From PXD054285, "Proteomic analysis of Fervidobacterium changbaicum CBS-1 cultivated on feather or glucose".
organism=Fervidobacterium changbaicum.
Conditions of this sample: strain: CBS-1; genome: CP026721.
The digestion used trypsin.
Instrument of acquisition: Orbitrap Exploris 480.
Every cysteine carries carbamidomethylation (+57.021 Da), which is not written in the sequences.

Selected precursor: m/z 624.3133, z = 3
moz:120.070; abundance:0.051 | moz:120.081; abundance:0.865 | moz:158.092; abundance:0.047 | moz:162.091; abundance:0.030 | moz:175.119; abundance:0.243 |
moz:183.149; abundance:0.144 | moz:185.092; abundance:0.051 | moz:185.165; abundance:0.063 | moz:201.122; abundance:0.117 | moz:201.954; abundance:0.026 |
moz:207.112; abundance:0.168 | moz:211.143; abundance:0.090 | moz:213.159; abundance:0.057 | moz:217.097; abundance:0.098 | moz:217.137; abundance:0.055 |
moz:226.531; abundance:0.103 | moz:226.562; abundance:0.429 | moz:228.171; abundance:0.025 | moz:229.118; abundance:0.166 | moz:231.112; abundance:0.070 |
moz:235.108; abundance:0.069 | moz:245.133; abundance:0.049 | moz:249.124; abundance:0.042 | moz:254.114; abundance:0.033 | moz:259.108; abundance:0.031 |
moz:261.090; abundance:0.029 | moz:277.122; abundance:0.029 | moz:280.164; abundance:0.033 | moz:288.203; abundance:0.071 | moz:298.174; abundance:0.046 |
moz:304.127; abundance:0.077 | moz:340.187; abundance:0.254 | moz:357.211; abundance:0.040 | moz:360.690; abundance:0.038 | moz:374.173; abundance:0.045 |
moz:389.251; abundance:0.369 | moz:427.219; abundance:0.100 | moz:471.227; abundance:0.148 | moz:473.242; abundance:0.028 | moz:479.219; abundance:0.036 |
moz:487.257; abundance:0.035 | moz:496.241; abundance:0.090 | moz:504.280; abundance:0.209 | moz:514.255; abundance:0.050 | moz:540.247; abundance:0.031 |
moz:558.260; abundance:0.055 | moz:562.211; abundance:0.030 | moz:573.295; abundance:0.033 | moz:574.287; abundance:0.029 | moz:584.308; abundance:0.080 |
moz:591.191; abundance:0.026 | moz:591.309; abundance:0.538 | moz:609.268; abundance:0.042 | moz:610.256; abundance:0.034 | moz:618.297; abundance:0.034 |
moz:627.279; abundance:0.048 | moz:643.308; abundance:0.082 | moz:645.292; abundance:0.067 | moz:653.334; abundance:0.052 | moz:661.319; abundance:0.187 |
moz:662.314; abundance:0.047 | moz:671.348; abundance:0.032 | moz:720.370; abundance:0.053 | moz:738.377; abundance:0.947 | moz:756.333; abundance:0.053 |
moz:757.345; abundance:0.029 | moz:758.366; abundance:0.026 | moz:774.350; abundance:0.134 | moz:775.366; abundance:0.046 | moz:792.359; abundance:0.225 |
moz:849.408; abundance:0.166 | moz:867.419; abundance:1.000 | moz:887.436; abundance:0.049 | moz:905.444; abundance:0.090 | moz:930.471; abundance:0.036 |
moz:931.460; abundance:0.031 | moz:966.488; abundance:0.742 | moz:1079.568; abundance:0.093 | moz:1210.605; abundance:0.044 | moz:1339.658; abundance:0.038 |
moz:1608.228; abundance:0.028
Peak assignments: 175.119 is y1, 288.203 is y2, 389.251 is y3, 504.280 is y4, 591.309 is y5, 738.377 is y6, 867.419 is y7, 966.488 is y8, 1079.568 is y9, 1210.605 is y10, 1339.658 is y11, 235.108 is b2, 661.319 is b6, 792.359 is b7, 905.444 is b8, 158.092 is y1-NH3, 573.295 is y5-H2O, 574.287 is y5-NH3, 720.370 is y6-H2O, 360.690 is y6-H2O(2+), 849.408 is y7-H2O, 217.097 is b2-H2O, 304.127 is b3-H2O, 643.308 is b6-H2O, 774.350 is b7-H2O, 887.436 is b8-H2O, 207.112 is a2, 183.149 is PI-CO internal, 185.092 is SP internal, 185.165 is IV-CO internal, 201.122 is VE-CO internal, 211.143 is PI internal, 213.159 is IV internal, 217.137 is MI-CO internal, 229.118 is VE internal, 245.133 is MI internal, 261.090 is EM internal, 280.164 is SPI-H2O internal, 298.174 is SPI internal, 340.187 is PIE internal, 374.173 is IEM internal, 427.219 is SPIE internal, 471.227 is PIEM internal, 473.242 is EMIV internal, 487.257 is IEMI internal, 584.308 is PIEMI internal, 120.081 is Imm-F
Potential peptides:
1. FSSPIEMIVEFSDTLR, 99%
PTMs: none | Precursor error: -0.1 ppm | Cleavages seen: 12 of 15 | From protein: Peptidase M55 (CBS1_07985, A0ABX5QTF9)